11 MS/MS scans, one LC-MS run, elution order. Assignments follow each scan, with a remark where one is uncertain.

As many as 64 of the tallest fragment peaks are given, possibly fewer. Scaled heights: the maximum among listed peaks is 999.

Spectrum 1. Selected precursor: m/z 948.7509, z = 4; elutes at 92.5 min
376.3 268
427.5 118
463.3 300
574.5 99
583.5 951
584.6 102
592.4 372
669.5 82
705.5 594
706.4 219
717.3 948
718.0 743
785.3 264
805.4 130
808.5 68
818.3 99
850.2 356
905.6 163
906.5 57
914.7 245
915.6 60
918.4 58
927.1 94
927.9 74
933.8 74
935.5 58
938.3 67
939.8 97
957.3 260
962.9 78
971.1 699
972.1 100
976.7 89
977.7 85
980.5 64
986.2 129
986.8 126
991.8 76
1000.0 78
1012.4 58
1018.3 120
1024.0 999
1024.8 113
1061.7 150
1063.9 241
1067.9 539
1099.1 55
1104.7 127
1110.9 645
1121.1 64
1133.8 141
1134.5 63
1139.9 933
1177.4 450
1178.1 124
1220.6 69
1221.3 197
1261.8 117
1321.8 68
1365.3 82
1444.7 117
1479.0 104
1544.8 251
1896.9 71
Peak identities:
376.3  y1+
463.3  y2+
592.4  y3+
705.5  y4+
905.6  y6+
976.7  y7+
808.5  b5+
583.5  b6++
718.0  b9++
1000.0  b15++
1121.1  b17++
1177.4  b18++
1221.3  b19++
1321.8  b21++
1365.3  b22++
1444.7  b24++
1479.0  b25-H2O++
574.5  b6-H2O++ or y3-H2O+
706.4  y4+ 13C
906.5  y6+ 13C
Candidate peptides:
#1 (+229.16)-TGQEYK(+229.16)PGN(+0.98)PPAEIGQNISSNSSASILESK(+229.16), probability 40%
#2 (+229.16)-TGQEYK(+229.16)PGNPPAEIGQN(+0.98)ISSNSSASILESK(+229.16), probability 35%
#3 (+229.16)-TGQEYK(+229.16)PGNPPAEIGQ(+0.98)NISSNSSASILESK(+229.16), probability 10%
#4 (+229.16)-TGQEYK(+229.16)PGNPPAEIGQNISSN(+0.98)SSASILESK(+229.16), probability 5%
Localization is not certain.

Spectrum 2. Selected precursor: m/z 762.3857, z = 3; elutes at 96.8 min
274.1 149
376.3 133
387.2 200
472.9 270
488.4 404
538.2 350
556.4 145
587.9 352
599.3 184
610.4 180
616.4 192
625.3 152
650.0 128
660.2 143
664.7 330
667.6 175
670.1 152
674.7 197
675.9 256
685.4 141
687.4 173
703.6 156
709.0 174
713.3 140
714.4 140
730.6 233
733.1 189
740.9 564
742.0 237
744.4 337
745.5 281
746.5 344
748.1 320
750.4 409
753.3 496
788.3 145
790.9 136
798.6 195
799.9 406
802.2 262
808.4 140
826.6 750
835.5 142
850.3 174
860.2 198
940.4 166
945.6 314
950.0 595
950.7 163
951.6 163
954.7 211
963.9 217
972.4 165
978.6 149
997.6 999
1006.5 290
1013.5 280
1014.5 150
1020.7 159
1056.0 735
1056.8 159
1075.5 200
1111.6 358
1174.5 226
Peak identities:
274.1  y2+
387.2  y3+
488.4  y4+
616.4  y5+
687.4  y6+
1111.6  y9+
556.4  y9++
1075.5  b7+
1174.5  b8+
587.9  b8++
799.9  b11++
835.5  b12++
950.0  b14++
1006.5  b15++
1056.0  b16++
599.3  y5-NH3+
790.9  b11-H2O++
826.6  b12-H2O++
997.6  b15-H2O++
Candidate peptides:
#1 (+229.16)-TLEQQDMVC(+57.02)YTAQTLVR, probability 90%
Intensity explained: 40%
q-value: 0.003
Termini: one end was not made by the enzyme

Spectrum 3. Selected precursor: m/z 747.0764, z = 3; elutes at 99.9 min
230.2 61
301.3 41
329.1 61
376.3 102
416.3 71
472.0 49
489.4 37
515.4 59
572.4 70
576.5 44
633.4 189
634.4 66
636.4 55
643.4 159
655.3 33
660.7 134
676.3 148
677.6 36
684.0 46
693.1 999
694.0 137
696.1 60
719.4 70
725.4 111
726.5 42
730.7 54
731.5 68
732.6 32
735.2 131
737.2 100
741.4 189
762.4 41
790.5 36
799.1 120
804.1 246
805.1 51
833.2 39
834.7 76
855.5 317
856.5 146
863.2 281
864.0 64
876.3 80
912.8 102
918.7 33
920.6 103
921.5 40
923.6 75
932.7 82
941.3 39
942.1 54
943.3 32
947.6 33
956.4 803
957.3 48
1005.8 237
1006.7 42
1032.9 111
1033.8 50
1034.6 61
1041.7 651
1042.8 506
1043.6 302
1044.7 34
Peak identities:
376.3  y1+
489.4  y2+
576.5  y3+
633.4  y4+
762.4  y5+
920.6  y7+
636.4  y10++
693.1  y11++
799.1  y13++
834.7  y14++
863.2  y15++
912.8  y16++
956.4  y17++
416.3  b2+
515.4  b3+
572.4  b4+
643.4  b5+
855.5  b7+
660.7  b11++
696.1  b12++
804.1  b14++
932.7  b17++
301.3  a1+
634.4  y4+ 13C
856.5  b7+ 13C
921.5  y7+ 13C
Candidate peptides:
#1 (+229.16)-VSVGAPDLSLEASEGSIK(+229.16) with a sodium ion in place of a proton (+21.982 Da) (unlocalised), probability 90%

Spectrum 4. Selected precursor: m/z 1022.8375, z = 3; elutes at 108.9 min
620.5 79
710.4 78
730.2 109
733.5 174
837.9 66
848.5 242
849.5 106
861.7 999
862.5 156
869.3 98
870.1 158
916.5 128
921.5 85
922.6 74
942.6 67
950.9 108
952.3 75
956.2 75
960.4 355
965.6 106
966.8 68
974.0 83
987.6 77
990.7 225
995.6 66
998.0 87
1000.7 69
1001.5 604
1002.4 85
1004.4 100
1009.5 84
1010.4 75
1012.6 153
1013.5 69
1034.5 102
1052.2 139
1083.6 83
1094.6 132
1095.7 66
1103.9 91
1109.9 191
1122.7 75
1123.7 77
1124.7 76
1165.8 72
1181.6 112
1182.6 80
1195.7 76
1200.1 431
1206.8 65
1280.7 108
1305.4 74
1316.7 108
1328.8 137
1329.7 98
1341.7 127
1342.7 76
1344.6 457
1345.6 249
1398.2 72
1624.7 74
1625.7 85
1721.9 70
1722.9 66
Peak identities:
1012.6  y8+
1083.6  y9+
1341.7  y11+
1624.7  y14+
1721.9  y15+
861.7  y15++
1109.9  y19++
620.5  b3+
733.5  b4+
848.5  b5+
1034.5  b7+
1181.6  b8+
1344.6  b9+
1625.7  b12+
995.6  y8-NH3+
1195.7  y10-NH3+
849.5  b5+ 13C
1013.5  y8+ 13C
1182.6  b8+ 13C
1342.7  y11+ 13C
1345.6  b9+ 13C
1722.9  y15+ 13C
Candidate peptides:
#1 (+229.16)-YQVLDGEM(+15.99)YPPSVEEAPVLMHYPR as its M+1 isotope, probability 90%
Intensity explained: 42%
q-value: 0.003

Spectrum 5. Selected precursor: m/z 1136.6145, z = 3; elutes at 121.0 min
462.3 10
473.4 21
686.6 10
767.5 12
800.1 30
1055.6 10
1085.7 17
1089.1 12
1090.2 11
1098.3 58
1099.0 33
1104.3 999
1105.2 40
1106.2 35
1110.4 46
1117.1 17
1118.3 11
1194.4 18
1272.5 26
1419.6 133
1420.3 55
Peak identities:
473.4  y2+
800.1  b11++
1272.5  b20++
767.5  y6-H3PO4+
1419.6  b24-H3PO4++
1104.3  precursor-H3PO4+++
Candidate peptides:
#1 (+229.16)-LIRPEYAWIVQPVSGAVYDRPGAS(+79.97)PK(+229.16), probability 55%

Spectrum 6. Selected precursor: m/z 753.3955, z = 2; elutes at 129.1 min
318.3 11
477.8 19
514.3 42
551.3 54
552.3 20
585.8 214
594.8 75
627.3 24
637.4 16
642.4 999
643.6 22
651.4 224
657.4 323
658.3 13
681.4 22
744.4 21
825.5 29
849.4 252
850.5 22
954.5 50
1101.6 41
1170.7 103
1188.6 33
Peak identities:
318.3  y2+
552.3  y4+
681.4  y5+
849.4  y7+
657.4  b5+
825.5  b7+
954.5  b8+
1101.6  b9+
1188.6  b10+
1170.7  b10-H2O+
744.4  precursor-H2O++
658.3  b5+ 13C
850.5  y7+ 13C
Candidate peptides:
#1 (+229.16)-AEAGVPAEFSIW, probability 90%
Intensity explained: 36%
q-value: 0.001
Termini: one end was not made by the enzyme

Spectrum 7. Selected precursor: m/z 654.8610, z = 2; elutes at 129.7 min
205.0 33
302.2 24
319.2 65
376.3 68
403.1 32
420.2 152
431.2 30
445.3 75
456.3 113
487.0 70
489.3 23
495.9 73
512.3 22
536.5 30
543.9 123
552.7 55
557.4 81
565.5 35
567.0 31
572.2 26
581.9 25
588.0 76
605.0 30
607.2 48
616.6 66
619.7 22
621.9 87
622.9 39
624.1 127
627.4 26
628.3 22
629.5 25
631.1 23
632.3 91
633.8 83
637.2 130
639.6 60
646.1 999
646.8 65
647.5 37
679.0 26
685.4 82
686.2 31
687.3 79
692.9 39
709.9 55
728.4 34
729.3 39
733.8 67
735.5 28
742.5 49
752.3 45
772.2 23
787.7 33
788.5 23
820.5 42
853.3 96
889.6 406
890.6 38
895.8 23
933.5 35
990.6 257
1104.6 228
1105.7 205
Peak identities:
205.0  y1+
319.2  y2+
420.2  y3+
752.3  y6+
853.3  y7+
456.3  b2+
557.4  b3+
685.4  b4+
742.5  b5+
889.6  b6+
990.6  b7+
1104.6  b8+
302.2  y2-NH3+
403.1  y3-NH3+
646.1  precursor-H2O++
686.2  b4+ 13C
890.6  b6+ 13C
Candidate peptides:
#1 (+229.16)-LLTQGFTNW, probability 99%
Intensity explained: 52%
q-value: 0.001
Termini: one end was not made by the enzyme

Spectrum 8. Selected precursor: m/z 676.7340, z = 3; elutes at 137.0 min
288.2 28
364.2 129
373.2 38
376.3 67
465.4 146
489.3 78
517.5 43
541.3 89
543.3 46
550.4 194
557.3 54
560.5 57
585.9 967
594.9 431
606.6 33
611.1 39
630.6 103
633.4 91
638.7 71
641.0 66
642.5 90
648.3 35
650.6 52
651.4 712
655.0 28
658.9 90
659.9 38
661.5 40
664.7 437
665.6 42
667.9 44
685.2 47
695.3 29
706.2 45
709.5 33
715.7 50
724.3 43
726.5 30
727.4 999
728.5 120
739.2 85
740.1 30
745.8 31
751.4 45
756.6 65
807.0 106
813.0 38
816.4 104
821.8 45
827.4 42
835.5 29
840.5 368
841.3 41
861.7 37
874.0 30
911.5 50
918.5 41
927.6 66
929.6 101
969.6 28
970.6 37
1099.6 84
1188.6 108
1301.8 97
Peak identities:
288.2  y2+
727.4  y6+
364.2  y6++
840.5  y7+
1099.6  y10+
543.3  b3+
816.4  b6+
929.6  b7+
465.4  b7++
1188.6  b10+
594.9  b10++
1301.8  b11+
651.4  b11++
756.6  b13++
807.0  b14++
927.6  b16++
709.5  y6-H2O+
541.3  y10-H2O++
633.4  y12-H2O++
585.9  b10-H2O++
918.5  b16-H2O++
550.4  y10++ or b9-H2O++
630.6  b4+ or y5+
642.5  y12++ or b11-H2O++
728.5  y6+ 13C
841.3  y7+ 13C
Candidate peptides:
#1 (+229.16)-LSLSN(+0.98)AISTALPLTQLR, probability 95%
Intensity explained: 72%
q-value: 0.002

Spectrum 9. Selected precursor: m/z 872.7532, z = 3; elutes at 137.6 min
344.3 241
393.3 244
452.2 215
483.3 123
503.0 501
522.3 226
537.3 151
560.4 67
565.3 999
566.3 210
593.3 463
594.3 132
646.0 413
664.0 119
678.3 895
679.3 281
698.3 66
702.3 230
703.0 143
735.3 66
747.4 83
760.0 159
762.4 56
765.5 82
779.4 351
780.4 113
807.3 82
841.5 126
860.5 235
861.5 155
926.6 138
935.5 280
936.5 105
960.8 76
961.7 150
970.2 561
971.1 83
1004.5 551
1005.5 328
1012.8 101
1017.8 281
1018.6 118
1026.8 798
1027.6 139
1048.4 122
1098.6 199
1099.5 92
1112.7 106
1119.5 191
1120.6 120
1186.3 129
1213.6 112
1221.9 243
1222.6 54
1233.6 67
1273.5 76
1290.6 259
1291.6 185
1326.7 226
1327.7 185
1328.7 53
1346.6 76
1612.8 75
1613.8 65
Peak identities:
393.3  y3+
522.3  y4+
593.3  y5+
779.4  y7+
1004.5  y9+
503.0  y9++
1119.5  y10+
560.4  y10++
1233.6  y11+
1290.6  y12+
646.0  y12++
702.3  y13++
760.0  y14++
841.5  y15++
926.6  y17++
970.2  y18++
1026.8  y19++
452.2  b2+
565.3  b3+
678.3  b4+
765.5  b5+
935.5  b7+
1098.6  b8+
1213.6  b9+
1326.7  b10+
664.0  b10++
1612.8  b13+
807.3  b13++
1012.8  b17++
1048.4  b18++
1112.7  b19++
1186.3  b20++
1221.9  b21++
762.4  y7-NH3+
1273.5  y12-NH3+
747.4  b5-H2O+
860.5  b6-H2O+
537.3  a3+
566.3  b3+ 13C
594.3  y5+ 13C
679.3  b4+ 13C
780.4  y7+ 13C
861.5  b6-H2O+ 13C
936.5  b7+ 13C
1005.5  y9+ 13C
1099.5  b8+ 13C
1120.6  y10+ 13C
1291.6  y12+ 13C
1327.7  b10+ 13C
1613.8  b13+ 13C
Candidate peptides:
#1 (+229.16)-AC(+47.98)LISLGYDIGNDPQGEAEFAR, probability 85%
Intensity explained: 88%
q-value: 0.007

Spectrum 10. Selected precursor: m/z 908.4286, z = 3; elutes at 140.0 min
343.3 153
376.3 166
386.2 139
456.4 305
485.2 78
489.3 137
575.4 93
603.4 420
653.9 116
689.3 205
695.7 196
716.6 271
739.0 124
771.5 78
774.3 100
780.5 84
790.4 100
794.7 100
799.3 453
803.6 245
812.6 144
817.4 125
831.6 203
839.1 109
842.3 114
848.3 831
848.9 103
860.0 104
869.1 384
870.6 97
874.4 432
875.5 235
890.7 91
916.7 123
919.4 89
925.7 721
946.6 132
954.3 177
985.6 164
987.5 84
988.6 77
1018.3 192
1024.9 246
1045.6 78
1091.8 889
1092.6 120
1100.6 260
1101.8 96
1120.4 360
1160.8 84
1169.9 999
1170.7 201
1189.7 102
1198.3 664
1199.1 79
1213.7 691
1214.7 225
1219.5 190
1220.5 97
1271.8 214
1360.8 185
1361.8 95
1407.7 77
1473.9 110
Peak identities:
386.2  y3+
485.2  y4+
689.3  y6+
817.4  y7+
874.4  y8+
987.5  y9+
1100.6  y10+
790.4  b5+
919.4  b6+
1219.5  b9+
653.9  b10++
1407.7  b11+
812.6  b13++
869.1  b14++
925.7  b15++
954.3  b16++
1018.3  b17++
1091.8  b18++
1120.4  b19++
1169.9  b20++
1198.3  b21++
1271.8  b22++
799.3  y7-H2O+
739.0  b12-H2O++
803.6  b13-H2O++
860.0  b14-H2O++
875.5  y8+ 13C
1101.8  y10+ 13C
1220.5  b9+ 13C
Candidate peptides:
#1 (+229.16)-MTEAQEDGQSTSELIGQFGVGFY, probability 90%
Intensity explained: 56%
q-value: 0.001
Termini: one end was not made by the enzyme

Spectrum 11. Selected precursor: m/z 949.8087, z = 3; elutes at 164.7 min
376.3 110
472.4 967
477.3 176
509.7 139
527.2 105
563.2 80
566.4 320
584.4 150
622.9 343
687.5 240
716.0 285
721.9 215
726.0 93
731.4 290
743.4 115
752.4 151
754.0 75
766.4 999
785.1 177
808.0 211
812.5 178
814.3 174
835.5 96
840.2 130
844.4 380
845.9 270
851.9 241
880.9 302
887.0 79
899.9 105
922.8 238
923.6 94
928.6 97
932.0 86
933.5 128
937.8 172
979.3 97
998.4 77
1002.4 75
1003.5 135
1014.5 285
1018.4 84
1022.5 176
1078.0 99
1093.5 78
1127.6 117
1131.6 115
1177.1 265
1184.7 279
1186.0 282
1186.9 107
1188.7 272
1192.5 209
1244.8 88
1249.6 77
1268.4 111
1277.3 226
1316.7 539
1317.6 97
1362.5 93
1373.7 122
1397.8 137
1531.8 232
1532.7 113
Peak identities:
477.3  y5+
835.5  y8+
1003.5  y10+
1316.7  y13+
1018.4  b8+
1131.6  b9+
566.4  b9++
1244.8  b10+
622.9  b10++
1373.7  b11+
1531.8  b13+
766.4  b13++
922.8  b16++
1186.0  b21++
1078.0  b19-H2O++
1127.6  b20-H2O++
1177.1  b21-H2O++
1277.3  b23-H2O++
1317.6  y13+ 13C
1532.7  b13+ 13C
Candidate peptides:
#1 (+229.16)-MGVEAVMALLEGTPDTPAC(+57.02)VVSLSGN, probability 90%
Intensity explained: 37%
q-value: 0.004
Termini: one end was not made by the enzyme

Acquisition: Origin (species): Homo sapiens. Enzyme used for proteolysis: trypsin. The spectra come from Orbitrap Fusion Lumos, and fragmentation was by CID. MS2 resolution: low (0.5 m/z tolerance).